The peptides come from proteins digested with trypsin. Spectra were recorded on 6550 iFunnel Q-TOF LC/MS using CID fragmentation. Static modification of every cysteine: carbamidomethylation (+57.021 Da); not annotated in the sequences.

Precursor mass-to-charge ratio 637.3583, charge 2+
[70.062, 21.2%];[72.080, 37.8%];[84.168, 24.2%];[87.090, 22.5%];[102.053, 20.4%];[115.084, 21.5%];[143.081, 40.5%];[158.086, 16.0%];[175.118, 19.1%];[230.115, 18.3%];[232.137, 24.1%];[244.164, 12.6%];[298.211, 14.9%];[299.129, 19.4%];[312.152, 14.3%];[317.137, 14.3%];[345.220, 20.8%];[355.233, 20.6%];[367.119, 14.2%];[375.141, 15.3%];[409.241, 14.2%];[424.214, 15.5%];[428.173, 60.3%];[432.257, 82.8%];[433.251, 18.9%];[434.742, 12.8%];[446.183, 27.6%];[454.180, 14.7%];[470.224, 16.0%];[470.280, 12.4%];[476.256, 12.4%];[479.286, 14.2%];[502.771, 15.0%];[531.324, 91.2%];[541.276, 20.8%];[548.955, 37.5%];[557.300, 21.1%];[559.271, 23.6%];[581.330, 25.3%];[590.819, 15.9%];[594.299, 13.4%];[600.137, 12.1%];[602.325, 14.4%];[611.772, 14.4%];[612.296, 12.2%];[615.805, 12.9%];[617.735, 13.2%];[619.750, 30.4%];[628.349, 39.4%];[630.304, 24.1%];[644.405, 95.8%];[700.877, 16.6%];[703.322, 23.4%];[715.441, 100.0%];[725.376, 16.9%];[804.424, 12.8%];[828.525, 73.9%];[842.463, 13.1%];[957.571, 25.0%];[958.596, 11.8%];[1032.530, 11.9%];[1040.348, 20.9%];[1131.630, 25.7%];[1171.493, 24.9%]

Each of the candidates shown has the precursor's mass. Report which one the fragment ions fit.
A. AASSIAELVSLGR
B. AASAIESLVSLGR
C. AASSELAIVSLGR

(C)

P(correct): 0.99
Interpreted peaks:
* 175.118 = y1
* 232.137 = y2
* 345.220 = y3
* 432.257 = y4
* 531.324 = y5
* 644.405 = y6
* 715.441 = y7
* 828.525 = y8
* 957.571 = y9
* 479.286 = y9(2+)
* 1131.630 = y11
* 143.081 = b2
* 230.115 = b3
* 317.137 = b4
* 446.183 = b5
* 559.271 = b6
* 630.304 = b7
* 842.463 = b9
* 470.280 = y9-H2O(2+)
* 299.129 = b4-H2O
* 428.173 = b5-H2O
* 612.296 = b7-H2O
* 725.376 = b8-H2O
* 628.349 = precursor-H2O(2+)
* 298.211 = int. LAI
* 72.080 = imm. V